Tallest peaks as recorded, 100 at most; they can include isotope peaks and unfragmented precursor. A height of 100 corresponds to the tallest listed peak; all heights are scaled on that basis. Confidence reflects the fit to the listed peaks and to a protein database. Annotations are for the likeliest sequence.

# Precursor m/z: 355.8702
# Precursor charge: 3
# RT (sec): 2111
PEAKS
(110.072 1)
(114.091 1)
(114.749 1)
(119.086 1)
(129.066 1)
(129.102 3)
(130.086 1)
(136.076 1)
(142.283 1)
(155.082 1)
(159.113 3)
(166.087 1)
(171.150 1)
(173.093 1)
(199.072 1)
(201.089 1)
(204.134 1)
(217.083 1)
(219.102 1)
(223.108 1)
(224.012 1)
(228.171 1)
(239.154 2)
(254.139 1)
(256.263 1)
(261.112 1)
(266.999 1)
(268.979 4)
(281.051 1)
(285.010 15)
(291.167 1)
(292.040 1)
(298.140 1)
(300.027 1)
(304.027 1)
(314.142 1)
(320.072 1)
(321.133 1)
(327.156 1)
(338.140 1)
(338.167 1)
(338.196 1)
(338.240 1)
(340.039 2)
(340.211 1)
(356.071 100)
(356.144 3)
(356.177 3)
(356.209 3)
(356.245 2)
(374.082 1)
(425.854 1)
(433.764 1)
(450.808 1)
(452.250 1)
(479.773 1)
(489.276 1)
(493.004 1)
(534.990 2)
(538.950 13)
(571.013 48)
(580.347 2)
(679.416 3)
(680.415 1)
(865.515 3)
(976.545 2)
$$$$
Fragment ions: y1 166.09, a2 173.09, b2 201.09, y2 223.11, y6++ 340.21, y4 452.25, y9-NH3++ 489.28, y5 580.35, y6 679.42, y6 isotope 680.42, y8 865.52, y9-H2O 976.55
Matches: {"AESVVKKTGF": "90%"}
Modifications: none
Formula: C48H80N12O15
Monoisotopic mass: 1064.5866 Da
Mass error: +2.0 ppm
Intensity explained: 6%
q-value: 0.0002
From protein: Polyphosphoinositide phosphatase (FIG4, Q92562)
Location: 437-446
Species: Homo sapiens
Stretches of unproven order: A1-E2, S3-V4, K7-T8

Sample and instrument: organism=Homo sapiens. Conditions of this sample: material: primary tumor tissue (sigmoid colon); clinical group: colon adenocarcinoma; extract: HLA class I peptides (W6/32 immunoprecipitation). The peptides were not produced by a protease digestion step. Recorded on Orbitrap Ascend.